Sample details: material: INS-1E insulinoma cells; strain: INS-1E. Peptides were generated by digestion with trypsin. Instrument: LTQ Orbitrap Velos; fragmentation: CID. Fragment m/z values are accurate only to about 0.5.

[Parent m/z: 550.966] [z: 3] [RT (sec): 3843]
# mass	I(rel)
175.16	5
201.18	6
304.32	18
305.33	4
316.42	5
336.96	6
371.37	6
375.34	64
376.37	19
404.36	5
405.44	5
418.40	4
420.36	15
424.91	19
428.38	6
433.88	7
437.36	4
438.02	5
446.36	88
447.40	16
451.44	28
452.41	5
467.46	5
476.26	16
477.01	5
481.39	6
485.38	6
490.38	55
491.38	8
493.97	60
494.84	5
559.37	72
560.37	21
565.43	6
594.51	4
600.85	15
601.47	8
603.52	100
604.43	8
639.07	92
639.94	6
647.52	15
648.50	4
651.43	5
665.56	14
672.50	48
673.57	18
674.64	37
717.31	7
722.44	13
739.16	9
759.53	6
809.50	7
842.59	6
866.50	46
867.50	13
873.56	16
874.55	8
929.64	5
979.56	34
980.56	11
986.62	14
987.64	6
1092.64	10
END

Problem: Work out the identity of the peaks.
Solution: 175.16 [y1] | 304.32 [y2] | 375.34 [y3] | 446.36 [y4] | 559.37 [y5] | 672.50 [y6] | 336.96 [y6(2+)] | 842.59 [y8] | 929.64 [y9] | 651.43 [b3] | 722.44 [b4] | 809.50 [b5] | 866.50 [b6] | 433.88 [b6(2+)] | 979.56 [b7] | 490.38 [b7(2+)] | 1092.64 [b8] | 603.52 [b9(2+)] | 639.07 [b10(2+)] | 674.64 [b11(2+)] | 739.16 [b12(2+)] | 428.38 [y4-H2O] | 424.91 [b6-H2O(2+)] | 481.39 [b7-H2O(2+)] | 594.51 [b9-H2O(2+)] | 665.56 [b11-H2O(2+)] | 447.40 [y4 iso1] | 560.37 [y5 iso1] | 673.57 [y6 iso1] | 867.50 [b6 iso1] | 980.56 [b7 iso1]

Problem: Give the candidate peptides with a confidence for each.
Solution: [iTRAQ8plex]-ADC[Carbamidomethyl]ASGILLAAER
Match confidence: secure
Also possible: -

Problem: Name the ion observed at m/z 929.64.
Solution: What appears at m/z 929.64 is y9, namely the last 9 residues (SGILLAAER), charge 1+.

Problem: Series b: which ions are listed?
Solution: b3, b4, b5, b6, b7, b8, b9, b10, b11 and b12.